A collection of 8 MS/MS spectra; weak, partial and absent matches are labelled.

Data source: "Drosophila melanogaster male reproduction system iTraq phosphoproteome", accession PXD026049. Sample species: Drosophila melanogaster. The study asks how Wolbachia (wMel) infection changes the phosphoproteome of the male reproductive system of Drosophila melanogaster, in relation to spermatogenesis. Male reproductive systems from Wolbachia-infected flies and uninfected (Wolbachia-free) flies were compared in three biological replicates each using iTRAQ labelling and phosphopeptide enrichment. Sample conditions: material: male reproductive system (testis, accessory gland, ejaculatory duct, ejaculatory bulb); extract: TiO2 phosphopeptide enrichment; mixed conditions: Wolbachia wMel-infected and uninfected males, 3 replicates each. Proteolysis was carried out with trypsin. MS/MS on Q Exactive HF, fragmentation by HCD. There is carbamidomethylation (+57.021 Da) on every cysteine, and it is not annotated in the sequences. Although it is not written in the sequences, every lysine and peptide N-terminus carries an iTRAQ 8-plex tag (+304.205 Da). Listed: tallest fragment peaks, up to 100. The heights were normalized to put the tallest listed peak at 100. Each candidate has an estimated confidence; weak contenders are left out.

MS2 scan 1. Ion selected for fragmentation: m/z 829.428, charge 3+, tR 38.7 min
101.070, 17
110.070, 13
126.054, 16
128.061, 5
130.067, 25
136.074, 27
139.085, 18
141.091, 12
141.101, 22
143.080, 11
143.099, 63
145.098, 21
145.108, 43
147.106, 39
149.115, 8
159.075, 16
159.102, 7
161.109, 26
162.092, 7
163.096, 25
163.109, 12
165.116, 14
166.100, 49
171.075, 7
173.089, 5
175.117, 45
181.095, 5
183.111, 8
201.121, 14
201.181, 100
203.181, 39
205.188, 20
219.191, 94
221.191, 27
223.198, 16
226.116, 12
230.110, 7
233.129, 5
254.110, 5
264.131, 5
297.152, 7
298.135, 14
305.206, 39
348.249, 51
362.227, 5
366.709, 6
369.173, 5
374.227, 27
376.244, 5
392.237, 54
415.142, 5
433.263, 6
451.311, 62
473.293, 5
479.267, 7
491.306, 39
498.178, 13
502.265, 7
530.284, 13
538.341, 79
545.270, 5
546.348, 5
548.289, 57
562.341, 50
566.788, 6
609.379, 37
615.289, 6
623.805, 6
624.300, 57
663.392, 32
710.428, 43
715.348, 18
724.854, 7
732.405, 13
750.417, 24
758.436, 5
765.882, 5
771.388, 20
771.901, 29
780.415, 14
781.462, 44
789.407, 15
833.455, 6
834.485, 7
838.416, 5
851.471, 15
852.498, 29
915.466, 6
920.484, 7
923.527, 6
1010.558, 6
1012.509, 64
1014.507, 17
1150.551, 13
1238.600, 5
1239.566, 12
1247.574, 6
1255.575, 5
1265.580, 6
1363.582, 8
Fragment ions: {"230.110": "SAA internal", "305.206": "tag ion", "392.237": "b1", "451.311": "y1", "473.293": "b2-H2O", "491.306": "b2", "538.341": "y2", "562.341": "b3", "609.379": "y3", "663.392": "b4", "710.428": "y4", "732.405": "b5-H2O", "750.417": "b5", "781.462": "y5", "833.455": "b6-H2O", "834.485": "y6-H2O", "851.471": "b6", "852.498": "y6", "920.484": "b7-H3PO4", "923.527": "y7", "1010.558": "y8"}
Peptide call: SVATSTS[Phospho]TENLSAAATASK picked at isotope +1 - tentative, 45% or SVATSTS[Phospho]TEN[Deamidated]LSAAATASK - doubtful, 30% or SVATSTST[Phospho]ENLSAAATASK picked at isotope +1 - doubtful, 20%
Source protein: La-related protein Larp4B (Larp4B, Q9I7T7); Protein's organism: Drosophila melanogaster

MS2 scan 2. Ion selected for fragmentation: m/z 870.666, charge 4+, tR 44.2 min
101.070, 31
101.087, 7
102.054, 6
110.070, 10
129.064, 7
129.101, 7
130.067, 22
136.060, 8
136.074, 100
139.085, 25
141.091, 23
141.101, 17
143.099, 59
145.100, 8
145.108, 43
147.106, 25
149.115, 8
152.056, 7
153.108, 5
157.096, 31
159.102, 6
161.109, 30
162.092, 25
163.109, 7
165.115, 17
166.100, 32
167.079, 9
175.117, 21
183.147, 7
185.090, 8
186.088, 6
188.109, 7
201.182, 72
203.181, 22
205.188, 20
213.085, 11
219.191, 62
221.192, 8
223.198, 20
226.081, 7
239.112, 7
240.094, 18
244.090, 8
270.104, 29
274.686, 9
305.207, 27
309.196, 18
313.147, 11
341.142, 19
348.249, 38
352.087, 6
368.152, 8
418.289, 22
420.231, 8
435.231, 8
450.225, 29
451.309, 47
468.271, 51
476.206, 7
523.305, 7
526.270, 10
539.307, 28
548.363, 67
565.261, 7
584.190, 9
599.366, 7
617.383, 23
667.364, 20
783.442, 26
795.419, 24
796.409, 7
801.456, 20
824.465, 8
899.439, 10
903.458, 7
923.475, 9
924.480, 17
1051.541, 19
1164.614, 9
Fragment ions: {"101.070": "Q immonium", "102.054": "E immonium", "136.074": "Y immonium", "244.090": "DGA internal", "270.104": "PDG internal", "274.686": "y2^2", "305.207": "tag ion", "309.196": "y3-H3PO4^2", "341.142": "NEP internal", "352.087": "PSS[Phospho] internal", "450.225": "y5^2", "451.309": "y1", "468.271": "b1", "539.307": "b2", "548.363": "y2", "617.383": "y3-H3PO4", "667.364": "b3", "795.419": "b4", "801.456": "y5-H3PO4", "899.439": "y5", "923.475": "b5", "924.480": "b5 iso1", "1051.541": "b6", "1164.614": "b7"}
Peptide call: YAQQQQLAEQNNNEPDGAYLPSS[Phospho]PK picked at isotope +1 - fairly confident, 90%
PTMs: phosphorylation on S23; Theoretical neutral mass: 3477.6663 Da; Explained intensity: 40%; Source protein: Protein windpipe (wdp, Q9W266); Protein's organism: Drosophila melanogaster; Order not fixed by the main ion series: A8-L20, P21-S23

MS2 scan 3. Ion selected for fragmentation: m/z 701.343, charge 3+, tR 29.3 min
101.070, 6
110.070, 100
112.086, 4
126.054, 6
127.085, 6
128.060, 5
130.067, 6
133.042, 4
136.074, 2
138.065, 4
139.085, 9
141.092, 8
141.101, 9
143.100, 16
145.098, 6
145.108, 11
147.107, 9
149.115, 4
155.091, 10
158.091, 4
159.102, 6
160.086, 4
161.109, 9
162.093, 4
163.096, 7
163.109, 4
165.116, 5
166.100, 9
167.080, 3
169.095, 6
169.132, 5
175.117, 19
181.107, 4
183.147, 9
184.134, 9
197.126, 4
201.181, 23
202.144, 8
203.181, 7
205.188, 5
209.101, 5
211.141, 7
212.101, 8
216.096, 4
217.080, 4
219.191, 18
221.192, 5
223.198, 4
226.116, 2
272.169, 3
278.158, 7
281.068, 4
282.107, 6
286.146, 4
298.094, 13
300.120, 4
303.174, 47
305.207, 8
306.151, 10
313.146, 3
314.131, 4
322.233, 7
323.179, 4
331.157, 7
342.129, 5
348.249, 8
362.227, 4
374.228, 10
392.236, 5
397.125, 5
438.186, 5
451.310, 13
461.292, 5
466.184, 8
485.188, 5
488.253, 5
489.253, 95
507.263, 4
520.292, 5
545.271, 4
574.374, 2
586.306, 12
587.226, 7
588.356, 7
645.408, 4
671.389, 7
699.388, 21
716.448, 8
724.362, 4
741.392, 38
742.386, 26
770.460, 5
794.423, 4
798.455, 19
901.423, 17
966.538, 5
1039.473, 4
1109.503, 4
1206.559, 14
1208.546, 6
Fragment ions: {"101.070": "Q immonium", "110.070": "H immonium", "112.086": "R-NH3 immonium", "133.042": "C(cam) immonium", "141.101": "PA-CO internal", "158.091": "y1-NH3", "169.095": "PA internal", "169.132": "VP-CO internal", "175.117": "y1", "181.107": "AH-CO internal", "183.147": "PI-CO internal", "197.126": "VP internal", "209.101": "AH internal", "211.141": "PI internal", "286.146": "y2-NH3", "298.094": "HC internal", "303.174": "y2", "305.207": "tag ion", "306.151": "PAH internal", "466.184": "PAHC internal", "489.253": "b2-H3PO4", "545.271": "y4", "586.306": "b3-H3PO4", "587.226": "b2", "699.388": "b4-H3PO4", "724.362": "y6-NH3", "741.392": "y6", "798.455": "b5-H3PO4", "901.423": "y7", "966.538": "b7-H3PO4", "1109.503": "y9", "1206.559": "y10"}
Peptide call: S[Phospho]DPIVPAHCPVQNQR - confident, 99%
PTMs: phosphorylation on S1; Theoretical neutral mass: 2101.0083 Da; Explained intensity: 53%; Order not fixed by the main ion series: S1-D2, P3-V5, A7-H8, P10-V11, Q12-N13

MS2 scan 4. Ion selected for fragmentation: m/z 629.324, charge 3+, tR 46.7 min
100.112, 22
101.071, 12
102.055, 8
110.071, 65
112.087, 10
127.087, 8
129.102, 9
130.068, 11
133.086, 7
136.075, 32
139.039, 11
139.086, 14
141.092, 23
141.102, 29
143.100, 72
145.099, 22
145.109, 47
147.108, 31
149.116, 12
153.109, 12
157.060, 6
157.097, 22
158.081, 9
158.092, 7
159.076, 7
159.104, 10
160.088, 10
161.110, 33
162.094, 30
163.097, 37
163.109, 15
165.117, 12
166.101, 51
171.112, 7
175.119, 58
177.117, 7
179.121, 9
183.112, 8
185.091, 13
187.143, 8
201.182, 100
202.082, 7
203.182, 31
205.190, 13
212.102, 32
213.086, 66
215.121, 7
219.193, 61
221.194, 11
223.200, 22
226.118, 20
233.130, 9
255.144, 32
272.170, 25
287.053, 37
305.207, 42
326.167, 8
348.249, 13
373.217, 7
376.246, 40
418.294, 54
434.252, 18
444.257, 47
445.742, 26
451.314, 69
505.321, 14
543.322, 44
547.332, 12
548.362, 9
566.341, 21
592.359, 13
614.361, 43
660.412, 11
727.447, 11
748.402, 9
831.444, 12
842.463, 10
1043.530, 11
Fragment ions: {"112.087": "R-NH3 immonium", "158.092": "y1-NH3", "175.119": "y1", "255.144": "y2-NH3", "272.170": "y2", "326.167": "PDL internal", "373.217": "y3", "418.294": "b1", "444.257": "y4", "505.321": "b2", "543.322": "y5", "592.359": "b3", "614.361": "y6", "727.447": "y7", "748.402": "b5-H3PO4", "842.463": "y8"}
Peptide call: LSSS[Phospho]STPDLAVATPR - tentative, 40% or LSSSST[Phospho]PDLAVATPR - doubtful, 30% or LSSSS[Phospho]TPDLAVATPR - doubtful, 25%
Same sequence; the site is what is uncertain.
Source protein: protein-tyrosine-phosphatase (Pez, Q9V3V3); Protein's organism: Drosophila melanogaster

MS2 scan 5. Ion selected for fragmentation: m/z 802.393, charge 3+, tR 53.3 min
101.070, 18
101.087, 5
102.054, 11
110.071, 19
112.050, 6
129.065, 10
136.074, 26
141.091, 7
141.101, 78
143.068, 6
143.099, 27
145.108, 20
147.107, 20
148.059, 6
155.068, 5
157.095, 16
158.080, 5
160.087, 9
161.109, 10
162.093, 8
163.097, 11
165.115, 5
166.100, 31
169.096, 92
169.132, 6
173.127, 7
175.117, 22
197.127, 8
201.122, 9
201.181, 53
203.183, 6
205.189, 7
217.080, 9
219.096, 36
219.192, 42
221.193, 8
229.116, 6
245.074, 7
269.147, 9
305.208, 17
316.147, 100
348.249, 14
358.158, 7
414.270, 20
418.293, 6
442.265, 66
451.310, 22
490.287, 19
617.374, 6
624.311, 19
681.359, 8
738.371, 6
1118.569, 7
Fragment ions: {"102.054": "E immonium", "110.071": "H immonium", "148.059": "y1", "219.096": "y2", "305.208": "tag ion", "316.147": "y3", "358.158": "IDE internal", "414.270": "a1", "442.265": "b1", "624.311": "b8^2", "738.371": "b10^2", "1118.569": "b7"}
Peptide call: HPHDVIDELN[Deamidated]EGSIEVPAE - leaning, 65% or HPHDVIDELNEGSIEVPAE picked at isotope +1 - doubtful, 10%
A deamidated peptide is hard to tell from a heavier isotope of the unmodified one.

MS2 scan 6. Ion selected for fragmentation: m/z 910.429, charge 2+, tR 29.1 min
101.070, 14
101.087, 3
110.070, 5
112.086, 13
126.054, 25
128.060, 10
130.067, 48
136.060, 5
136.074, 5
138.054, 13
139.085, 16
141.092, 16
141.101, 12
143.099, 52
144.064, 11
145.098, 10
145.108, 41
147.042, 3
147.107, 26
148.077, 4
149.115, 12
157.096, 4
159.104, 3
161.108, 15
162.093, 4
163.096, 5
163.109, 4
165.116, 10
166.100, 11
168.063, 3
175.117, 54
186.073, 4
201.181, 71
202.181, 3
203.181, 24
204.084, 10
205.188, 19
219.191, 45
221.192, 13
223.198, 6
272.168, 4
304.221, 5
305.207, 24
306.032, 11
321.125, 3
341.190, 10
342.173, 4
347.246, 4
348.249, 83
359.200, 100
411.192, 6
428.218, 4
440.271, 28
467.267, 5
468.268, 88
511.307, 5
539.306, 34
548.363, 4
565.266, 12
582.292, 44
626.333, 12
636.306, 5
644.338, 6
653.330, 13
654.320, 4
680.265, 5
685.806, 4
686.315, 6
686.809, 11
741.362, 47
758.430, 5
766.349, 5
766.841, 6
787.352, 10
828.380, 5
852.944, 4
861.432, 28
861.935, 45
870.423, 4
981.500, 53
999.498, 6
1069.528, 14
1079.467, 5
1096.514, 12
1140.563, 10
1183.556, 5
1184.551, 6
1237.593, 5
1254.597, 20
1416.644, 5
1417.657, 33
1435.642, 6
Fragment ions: {"101.070": "Q immonium", "112.086": "R-NH3 immonium", "136.074": "Y immonium", "175.117": "y1", "305.207": "tag ion", "341.190": "y3-H2O", "342.173": "y3-NH3", "359.200": "y3", "428.218": "y4-H3PO4", "440.271": "a1", "468.268": "b1", "511.307": "a2", "539.306": "b2", "582.292": "y6-H3PO4", "626.333": "b3", "653.330": "y7-H3PO4", "680.265": "y6", "741.362": "b4", "828.380": "b5", "861.432": "prec-H3PO4^2", "861.935": "prec-H3PO4^2 iso1", "981.500": "y10-H3PO4", "1069.528": "b7", "1079.467": "y10", "1096.514": "y11-H3PO4", "1140.563": "b8", "1183.556": "y12-H3PO4", "1184.551": "y12-H3PO4 iso1", "1237.593": "b9", "1254.597": "y13-H3PO4"}
Peptide call: YASN[Deamidated]SLQAPGS[Phospho]PSR - fairly confident, 85%
PTMs: deamidation on N4 and phosphorylation on S11; Theoretical neutral mass: 1818.8456 Da; Explained intensity: 46%; Source protein: Bent, isoform F (bt, D1YSG0); Protein's organism: Drosophila melanogaster; Order not fixed by the main ion series: L6-Q7, G10-S11, P12-S13

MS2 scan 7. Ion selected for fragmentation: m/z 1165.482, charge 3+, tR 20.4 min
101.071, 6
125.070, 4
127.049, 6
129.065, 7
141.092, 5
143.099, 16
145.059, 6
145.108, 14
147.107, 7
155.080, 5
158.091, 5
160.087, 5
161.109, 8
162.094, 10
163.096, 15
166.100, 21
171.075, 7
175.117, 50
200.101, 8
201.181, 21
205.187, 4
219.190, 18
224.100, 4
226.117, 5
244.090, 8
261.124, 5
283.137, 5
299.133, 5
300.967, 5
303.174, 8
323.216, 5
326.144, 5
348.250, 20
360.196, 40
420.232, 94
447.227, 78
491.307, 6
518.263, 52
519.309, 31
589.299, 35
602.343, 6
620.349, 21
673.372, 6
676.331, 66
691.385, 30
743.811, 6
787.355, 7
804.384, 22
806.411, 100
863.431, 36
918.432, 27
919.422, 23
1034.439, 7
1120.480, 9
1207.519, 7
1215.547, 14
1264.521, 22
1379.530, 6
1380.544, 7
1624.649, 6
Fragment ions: {"101.071": "Q immonium", "127.049": "GS-H2O internal", "129.065": "AG internal", "145.059": "GS internal", "155.080": "GP internal", "158.091": "y1-NH3", "175.117": "y1", "200.101": "AGA internal", "244.090": "EN internal", "303.174": "y2", "360.196": "y3", "420.232": "b1", "447.227": "y4", "491.307": "a2", "518.263": "y5", "519.309": "b2", "589.299": "y6", "602.343": "b3-H2O", "620.349": "b3", "673.372": "b4-H2O", "676.331": "y7", "691.385": "b4", "787.355": "y8-NH3", "804.384": "y8", "806.411": "b5", "863.431": "b6", "918.432": "y9", "1120.480": "y11", "1207.519": "y12", "1624.649": "y17"}
Peptide call: DVTADGPGS[Phospho]ENGDAGAAGSTN[Deamidated]GSSDNQSAASGQR picked at isotope +1 - leaning, 75% or DVTADGPGS[Phospho]EN[Deamidated]GDAGAAGSTNGSSDNQSAASGQR picked at isotope +1 - doubtful, 5%
Source protein: RNA-binding protein squid (sqd, Q08473); Protein's organism: Drosophila melanogaster

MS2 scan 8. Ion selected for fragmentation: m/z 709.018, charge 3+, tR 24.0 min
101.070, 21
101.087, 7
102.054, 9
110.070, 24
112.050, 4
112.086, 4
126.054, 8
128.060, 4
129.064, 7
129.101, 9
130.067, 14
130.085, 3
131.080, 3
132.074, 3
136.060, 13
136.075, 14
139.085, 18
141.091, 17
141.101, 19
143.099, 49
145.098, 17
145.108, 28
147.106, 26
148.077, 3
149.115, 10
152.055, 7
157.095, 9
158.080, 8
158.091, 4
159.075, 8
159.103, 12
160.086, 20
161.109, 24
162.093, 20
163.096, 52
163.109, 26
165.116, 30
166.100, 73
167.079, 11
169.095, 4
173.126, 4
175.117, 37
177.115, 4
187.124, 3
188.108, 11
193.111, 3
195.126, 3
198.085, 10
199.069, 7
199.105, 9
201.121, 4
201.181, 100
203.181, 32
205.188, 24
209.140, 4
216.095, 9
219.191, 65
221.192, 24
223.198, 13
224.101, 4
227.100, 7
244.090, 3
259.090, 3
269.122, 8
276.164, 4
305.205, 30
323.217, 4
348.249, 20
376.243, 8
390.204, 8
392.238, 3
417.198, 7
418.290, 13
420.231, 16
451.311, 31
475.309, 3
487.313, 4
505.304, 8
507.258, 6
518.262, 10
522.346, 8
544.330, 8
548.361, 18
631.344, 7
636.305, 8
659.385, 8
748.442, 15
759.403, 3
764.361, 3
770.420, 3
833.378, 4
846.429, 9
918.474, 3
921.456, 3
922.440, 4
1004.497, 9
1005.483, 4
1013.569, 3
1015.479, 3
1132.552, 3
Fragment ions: {"101.070": "Q immonium", "102.054": "E immonium", "112.086": "R-NH3 immonium", "158.091": "y1-NH3", "175.117": "y1", "390.204": "y3", "392.238": "b1", "507.258": "b2", "518.262": "y4", "631.344": "y5", "636.305": "b3", "759.403": "y6", "764.361": "b4", "833.378": "b5-H2O", "846.429": "y7", "922.440": "b6", "1004.497": "y9", "1132.552": "y10"}
Peptide call: SN[Deamidated]EQSAAQSASQIQSQR - fairly confident, 90%
PTMs: deamidation on N2; Theoretical neutral mass: 2124.0350 Da; Explained intensity: 11%; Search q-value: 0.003; Source protein: Accessory gland protein Acp36DE (Acp36DE, Q9V3R1); Protein's organism: Drosophila melanogaster; Order not fixed by the main ion series: S5-A6, S9-A10, S15-Q16